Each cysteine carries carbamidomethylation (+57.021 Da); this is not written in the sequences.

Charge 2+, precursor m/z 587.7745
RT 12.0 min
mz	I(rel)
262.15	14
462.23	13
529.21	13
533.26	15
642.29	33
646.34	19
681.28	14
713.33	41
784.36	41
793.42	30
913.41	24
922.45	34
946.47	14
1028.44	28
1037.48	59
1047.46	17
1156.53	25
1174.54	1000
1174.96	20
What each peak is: 462.23 is y4; 533.26 is y5 +A; 646.34 is y6 +L; 793.42 is y7 +F; 922.45 is y8 +E; 1037.48 is y9 +D; 529.21 is b4; 642.29 is b5 +L; 713.33 is b6 +A; 784.36 is b7 +A; 913.41 is b8 +E; 1028.44 is b9 +D; 1174.54 is precursor
ID: HDEFLAAEDK (99%)
Modifications: none | Elemental formula: C51H75N13O19 | Calculated monoisotopic mass: 1173.5302 Da | Error: +3.6 ppm | Matched intensity: 93% | Backbone bonds with an ion: 9 of 9 | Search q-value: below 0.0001 | Precursor neutral mass: 1173.534 Da | Order taken from the database: none

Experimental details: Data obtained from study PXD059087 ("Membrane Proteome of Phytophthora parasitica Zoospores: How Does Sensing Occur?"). This one is from Phytophthora nicotianae. Experimental condition: material: zoospore flagella membrane fraction; time: zoospore stage; medium: V8 liquid medium, then 2% water agar for 7 days, zoospores released in water; extract: membrane-enriched (Mem-PER), SDS-PAGE gel band in-gel tryptic digest. Protease: trypsin. Spectra from timsTOF Pro.